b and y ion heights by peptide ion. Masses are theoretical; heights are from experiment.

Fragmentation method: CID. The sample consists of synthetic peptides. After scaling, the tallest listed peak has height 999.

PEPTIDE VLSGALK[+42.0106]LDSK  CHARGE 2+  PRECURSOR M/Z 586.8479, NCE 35
213.160[150] b2
234.145[110] y2
300.192[50] b3
349.172[150] y3
428.250[100] b5
462.256[180] y4
480.772[280] y9²⁺
513.795[20] b10²⁺
537.314[60] y10²⁺
541.334[130] b6
632.361[260] y5
711.440[140] b7
745.445[260] y6
816.483[60] y7
824.524[130] b8
873.504[150] y8
939.551[160] b9
960.536[999] y9
1026.583[50] b10
1073.620[20] y10

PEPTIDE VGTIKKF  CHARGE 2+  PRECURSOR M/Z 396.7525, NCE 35
157.097[150] b2
166.086[400] y1
258.145[110] b3
268.184[20] y4²⁺
294.181[210] y2
314.213[110] b6²⁺
318.708[969] y5²⁺
347.218[999] y6²⁺
371.229[100] b4
422.276[180] y3
499.324[70] b5
535.360[260] y4
627.419[490] b6
636.408[320] y5
693.429[420] y6

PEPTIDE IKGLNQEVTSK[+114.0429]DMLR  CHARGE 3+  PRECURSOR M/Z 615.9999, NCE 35
175.119[30] y1
206.650[10] b4²⁺
242.186[90] b2
288.203[60] y2
299.208[10] b3
327.700[40] b6²⁺
388.708[60] y5²⁺
392.222[40] b7²⁺
412.292[30] b4
419.243[210] y3
432.224[290] y6²⁺
441.756[50] b8²⁺
482.748[310] y7²⁺
492.280[80] b9²⁺
526.335[60] b5
532.282[130] y8²⁺
534.270[430] y4
535.796[40] b10²⁺
596.803[310] y9²⁺
654.393[50] b6
656.865[60] b11²⁺
660.832[20] y10²⁺
714.378[120] b12²⁺
717.854[160] y11²⁺
774.396[70] y12²⁺
776.408[180] y5
779.898[60] b13²⁺
783.436[160] b7
802.907[999] y13²⁺
836.440[140] b14²⁺
863.440[300] y6
866.954[130] y14²⁺
882.504[210] b8
964.488[450] y7
983.552[110] b9
1063.556[80] y8
1070.584[20] b10
1192.599[20] y9

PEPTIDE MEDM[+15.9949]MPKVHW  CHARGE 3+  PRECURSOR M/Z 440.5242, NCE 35
171.582[30] y2²⁺
205.097[80] y1
261.090[100] b2
333.690[20] y5²⁺
342.156[20] y2
376.117[40] b3
399.210[10] y6²⁺
472.728[130] y7²⁺
523.153[20] b4
530.241[619] y8²⁺
558.238[160] b9²⁺
594.762[999] y9²⁺
666.372[60] y5

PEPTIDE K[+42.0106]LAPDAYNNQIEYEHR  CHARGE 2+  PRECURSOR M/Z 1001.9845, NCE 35
284.197[20] b2
312.178[80] y2
355.234[220] b3
441.220[100] y3
567.314[40] b5
604.284[230] y4
638.351[50] b6
718.831[120] y11²⁺
733.326[280] y5
776.345[30] y12²⁺
801.414[50] b7
824.871[999] y13²⁺
846.410[150] y6
860.390[869] y14²⁺
915.457[30] b8
916.932[50] y15²⁺
974.469[70] y7
1029.500[30] b9
1088.512[130] y8
1157.559[30] b10
1202.555[210] y9
1270.643[60] b11
1365.618[160] y10
1399.685[70] b12
1436.655[250] y11
1551.682[20] y12
1562.749[30] b13
1648.735[360] y13
1691.791[40] b14
1719.772[60] y14
1828.850[40] b15

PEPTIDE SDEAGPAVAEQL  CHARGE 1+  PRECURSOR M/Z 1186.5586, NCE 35
460.240[20] y4
559.309[70] y5
628.257[80] b7
727.398[969] y7
784.420[519] y8
798.363[410] b9
855.457[160] y9
927.405[569] b10
984.500[120] y10
1055.464[999] b11

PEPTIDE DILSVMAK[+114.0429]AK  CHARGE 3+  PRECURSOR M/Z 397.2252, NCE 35
147.113[10] y1
218.150[20] y2
229.118[210] b2
230.648[20] y3²⁺
266.166[20] y4²⁺
331.686[40] y5²⁺
342.202[30] b3
381.221[50] y6²⁺
424.737[170] y7²⁺
460.288[40] y3
481.279[999] y8²⁺
528.303[20] b5
531.325[70] y4
537.821[30] y9²⁺
659.343[10] b6
662.365[40] y5
761.434[10] y6

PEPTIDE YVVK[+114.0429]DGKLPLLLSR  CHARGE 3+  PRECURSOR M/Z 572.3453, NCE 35
175.119[40] y1
244.663[30] y4²⁺
262.151[120] y2
263.139[260] b2
301.205[30] y5²⁺
302.676[10] b4²⁺
349.732[559] y6²⁺
360.190[30] b5²⁺
362.207[80] b3
375.235[220] y3
388.701[40] b6²⁺
406.274[150] y7²⁺
452.748[90] b7²⁺
470.321[100] y8²⁺
488.319[330] y4
498.832[360] y9²⁺
509.290[749] b8²⁺
556.345[360] y10²⁺
557.816[410] b9²⁺
601.403[250] y5
604.345[120] b4
614.358[180] b10²⁺
670.900[200] b11²⁺
677.414[400] y11²⁺
698.456[739] y6
719.372[180] b5
726.948[889] y12²⁺
727.443[999] b12²⁺
770.958[80] b13²⁺
776.394[150] b6
811.540[80] y7
904.489[80] b7
996.656[40] y9
1017.573[200] b8

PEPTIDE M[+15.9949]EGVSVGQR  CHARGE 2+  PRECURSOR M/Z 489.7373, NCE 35
175.119[40] y1
277.085[220] b2
303.178[40] y2
334.107[150] b3
351.698[20] y7²⁺
360.199[450] y3
416.220[10] y8²⁺
433.175[470] b4
459.267[220] y4
520.207[50] b5
546.299[999] y5
619.276[60] b6
645.368[200] y6
702.389[579] y7
804.356[20] b8
831.432[30] y8

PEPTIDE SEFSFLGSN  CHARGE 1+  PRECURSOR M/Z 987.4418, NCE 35
364.150[147] b3
390.198[323] y4
451.182[29] b4
537.267[264] y5
598.251[191] b5
624.299[264] y6
711.335[999] b6
768.356[367] b7
771.367[529] y7
855.388[735] b8

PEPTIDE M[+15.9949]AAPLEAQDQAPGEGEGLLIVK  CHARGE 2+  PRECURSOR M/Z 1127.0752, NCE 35
359.265[20] y3
472.349[50] y4
500.254[20] b5
629.296[50] b6
642.455[50] y6
700.333[30] b7
771.497[20] y7
828.519[180] y8
877.452[10] y17²⁺
943.419[80] b9
957.562[20] y9
982.520[879] y19²⁺
1014.583[40] y10
1018.039[110] y20²⁺
1053.557[40] y21²⁺
1071.478[150] b10
1111.636[999] y11
1142.515[190] b11
1182.673[290] y12
1296.589[10] b13
1310.731[110] y13
1425.758[210] y14
1482.653[10] b15
1553.817[90] y15
1611.696[30] b16
1624.854[160] y16
1753.897[70] y17
1781.801[20] b18
1894.885[30] b19
1964.033[70] y19

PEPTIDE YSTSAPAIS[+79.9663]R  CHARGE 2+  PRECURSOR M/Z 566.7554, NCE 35
175.119[30] y1
251.103[90] b2
312.149[30] y5²⁺
342.117[60] y2
347.668[20] y6²⁺
352.150[20] b3
439.182[60] b4
441.708[170] y8²⁺
455.201[20] y3
485.224[70] y9²⁺
510.219[370] b5
526.238[120] y4
623.291[999] y5
694.328[140] y6
781.360[140] y7
791.393[20] b8
882.408[170] y8
958.392[20] b9
969.440[20] y9